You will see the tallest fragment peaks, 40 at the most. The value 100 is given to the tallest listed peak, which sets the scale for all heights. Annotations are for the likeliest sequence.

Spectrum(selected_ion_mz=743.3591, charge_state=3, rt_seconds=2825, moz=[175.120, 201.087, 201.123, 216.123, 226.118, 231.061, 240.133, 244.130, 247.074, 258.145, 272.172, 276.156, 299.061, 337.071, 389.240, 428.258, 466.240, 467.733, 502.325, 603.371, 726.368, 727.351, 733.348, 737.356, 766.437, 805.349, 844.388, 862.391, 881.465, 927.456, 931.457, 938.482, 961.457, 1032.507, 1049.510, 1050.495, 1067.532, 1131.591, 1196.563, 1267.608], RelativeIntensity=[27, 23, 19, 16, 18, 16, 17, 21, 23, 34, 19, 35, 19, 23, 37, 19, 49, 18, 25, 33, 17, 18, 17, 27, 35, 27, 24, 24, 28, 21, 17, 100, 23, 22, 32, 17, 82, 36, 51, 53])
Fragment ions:
- 938.482: y8
- 1067.532: y9
- 1267.608: y11
- 1196.563: y10
- 389.240: y3
- 766.437: y6
- 276.156: y2
- 258.145: y2-H2O
- 603.371: y5
- 1049.510: y9-H2O
- 881.465: y7
- 737.356: precursor-H2O^3+
- 502.325: y4
- 862.391: b7
- 844.388: b7-H2O
- 201.087: int AE
- 247.074: b2
- 961.457: b8
- 1032.507: b9
- 927.456: y16^2+
- 244.130: int DK
- 1050.495: y9-NH3
- 733.348: b6
Top candidate: MDKTEKEVAEEGDYTLLEK, probability 99%
Formula: C95H154N22O37S | Monoisotopic mass: 2227.0566 Da | Precursor error: -0.5 ppm | Cleavages seen: 14 of 18 | Species: Ectocarpus siliculosus | Neutral mass: 2227.055 Da

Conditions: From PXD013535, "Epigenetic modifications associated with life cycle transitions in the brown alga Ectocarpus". The sample originates from Ectocarpus siliculosus. The proteins underwent trypsin digestion. The instrument in this experiment was Q Exactive HF-X; ions were fragmented by HCD.